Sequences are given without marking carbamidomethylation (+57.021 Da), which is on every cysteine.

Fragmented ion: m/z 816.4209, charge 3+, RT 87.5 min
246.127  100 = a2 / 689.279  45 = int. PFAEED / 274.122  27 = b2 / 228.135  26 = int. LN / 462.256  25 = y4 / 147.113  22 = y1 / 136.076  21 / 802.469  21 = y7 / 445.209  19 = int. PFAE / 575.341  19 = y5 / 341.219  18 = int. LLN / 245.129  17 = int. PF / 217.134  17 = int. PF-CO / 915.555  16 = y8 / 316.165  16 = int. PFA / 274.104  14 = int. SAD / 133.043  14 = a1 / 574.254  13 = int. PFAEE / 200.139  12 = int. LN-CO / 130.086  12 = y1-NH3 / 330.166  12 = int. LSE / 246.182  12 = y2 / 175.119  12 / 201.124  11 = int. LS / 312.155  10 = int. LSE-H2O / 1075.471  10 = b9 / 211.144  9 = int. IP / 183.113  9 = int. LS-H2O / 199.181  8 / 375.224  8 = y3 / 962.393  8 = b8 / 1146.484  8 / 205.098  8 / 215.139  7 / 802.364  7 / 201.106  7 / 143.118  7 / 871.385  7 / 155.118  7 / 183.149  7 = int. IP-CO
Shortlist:
* CIPFAEEDLSADALLNILSEVK (highly likely)
Molecular formula: C108H175N25O37S; Calculated mass: 2446.2301 Da; Share of listed intensity explained: 85%; Bonds covered: 10 of 21; Protein's organism: Homo sapiens; Order not shown by the fragments: C1-I2, P3-D8, S10-L14, N16-I17

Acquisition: Taxonomy: Homo sapiens. Recorded for this sample: clinical group: histologically normal; time: fetal; material: gut; extract: SDS-PAGE gel protein fractionation; method: gel fractionation, LTQ Orbitrap Velos; fraction: 06. Fragmentation used: HCD.